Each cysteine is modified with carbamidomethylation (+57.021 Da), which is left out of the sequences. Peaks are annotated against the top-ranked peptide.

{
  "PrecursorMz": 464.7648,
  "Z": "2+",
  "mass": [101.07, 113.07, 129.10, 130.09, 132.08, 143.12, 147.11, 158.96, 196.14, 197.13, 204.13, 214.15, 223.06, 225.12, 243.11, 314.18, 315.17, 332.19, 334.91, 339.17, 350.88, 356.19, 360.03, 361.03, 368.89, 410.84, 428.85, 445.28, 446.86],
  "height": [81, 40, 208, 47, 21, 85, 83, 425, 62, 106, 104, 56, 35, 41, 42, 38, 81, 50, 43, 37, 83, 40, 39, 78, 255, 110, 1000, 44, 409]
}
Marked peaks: 147.11 is y1 | 204.13 is y2 | 332.19 is y3 | 445.28 is y4 | 356.19 is b3 | 129.10 is y1-H2O | 130.09 is y1-NH3 | 314.18 is y3-H2O | 315.17 is y3-NH3 | 225.12 is b2-NH3 | 339.17 is b3-NH3 | 101.07 is a1 | 214.15 is a2
Candidate: QLNQLQGK - 99%
Calculated monoisotopic mass: 927.5138 Da
Precursor mass error: +1.4 ppm
Cleavages seen: 5 of 7
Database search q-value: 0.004
Neutral mass: 927.515 Da
Specificity: one end was not made by the enzyme

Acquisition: Organism: Rattus norvegicus. Experimental condition: method: nanoLC-MS/MS, data-dependent acquisition, label-free. Enzyme: trypsin.